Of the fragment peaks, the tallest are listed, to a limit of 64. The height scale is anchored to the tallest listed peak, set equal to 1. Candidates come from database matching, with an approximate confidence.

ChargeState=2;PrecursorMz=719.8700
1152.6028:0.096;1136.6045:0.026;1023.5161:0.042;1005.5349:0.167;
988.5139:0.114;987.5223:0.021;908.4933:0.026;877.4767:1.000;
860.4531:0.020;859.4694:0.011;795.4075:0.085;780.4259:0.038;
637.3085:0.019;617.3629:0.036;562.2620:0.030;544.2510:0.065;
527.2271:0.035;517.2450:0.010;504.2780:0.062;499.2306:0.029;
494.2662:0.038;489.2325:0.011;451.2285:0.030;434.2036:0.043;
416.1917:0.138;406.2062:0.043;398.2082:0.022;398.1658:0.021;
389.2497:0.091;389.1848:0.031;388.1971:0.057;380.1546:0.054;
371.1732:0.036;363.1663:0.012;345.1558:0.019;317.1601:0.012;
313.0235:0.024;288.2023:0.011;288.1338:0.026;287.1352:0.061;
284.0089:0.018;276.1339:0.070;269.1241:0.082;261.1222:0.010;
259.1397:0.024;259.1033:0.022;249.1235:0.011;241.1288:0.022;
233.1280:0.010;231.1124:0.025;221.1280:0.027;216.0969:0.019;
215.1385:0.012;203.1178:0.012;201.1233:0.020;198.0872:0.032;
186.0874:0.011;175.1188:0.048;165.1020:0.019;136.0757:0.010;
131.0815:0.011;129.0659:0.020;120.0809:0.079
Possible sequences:
1) AGGTFQPYLDTLR | 0.99
Chemical formula: C65H99N17O20; Monoisotopic mass: 1437.7252 Da; Share of listed intensity explained: 79%; Protein match: Signal recognition particle receptor subunit beta (SRPRB, Q9Y5M8); Residues: 15-27; Observed mass: 1437.725 Da
Peak assignments:
1152.6028:0.096 = y9;1136.6045:0.026 = ?;1023.5161:0.042 = ?;1005.5349:0.167 = y8;
988.5139:0.114 = y8-NH3;987.5223:0.021 = y8-H2O;908.4933:0.026 = ?;877.4767:1.000 = y7;
860.4531:0.020 = y7-NH3;859.4694:0.011 = y7-H2O;795.4075:0.085 = ?;780.4259:0.038 = y6;
637.3085:0.019 = ?;617.3629:0.036 = y5;562.2620:0.030 = b6;544.2510:0.065 = b6-H2O;
527.2271:0.035 = ?;517.2450:0.010 = ?;504.2780:0.062 = y4;499.2306:0.029 = ?;
494.2662:0.038 = y8-H2O++;489.2325:0.011 = internal PYLD;451.2285:0.030 = ?;434.2036:0.043 = b5;
416.1917:0.138 = b5-H2O;406.2062:0.043 = a5;398.2082:0.022 = ?;398.1658:0.021 = ?;
389.2497:0.091 = y3;389.1848:0.031 = internal QPY;388.1971:0.057 = ?;380.1546:0.054 = ?;
371.1732:0.036 = ?;363.1663:0.012 = internal GGTF;345.1558:0.019 = ?;317.1601:0.012 = ?;
313.0235:0.024 = ?;288.2023:0.011 = y2;288.1338:0.026 = ?;287.1352:0.061 = b4;
284.0089:0.018 = ?;276.1339:0.070 = internal FQ;269.1241:0.082 = b4-H2O;261.1222:0.010 = internal PY;
259.1397:0.024 = a4;259.1033:0.022 = ?;249.1235:0.011 = internal TF;241.1288:0.022 = ?;
233.1280:0.010 = internal PY-CO;231.1124:0.025 = internal TF-H2O;221.1280:0.027 = internal TF-CO;216.0969:0.019 = internal GGT;
215.1385:0.012 = internal TL;203.1178:0.012 = ?;201.1233:0.020 = ?;198.0872:0.032 = internal GGT-H2O;
186.0874:0.011 = b3;175.1188:0.048 = y1;165.1020:0.019 = ?;136.0757:0.010 = imm Y;
131.0815:0.011 = ?;129.0659:0.020 = b2;120.0809:0.079 = imm F

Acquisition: The sample comes from Homo sapiens. Dissociation method: HCD.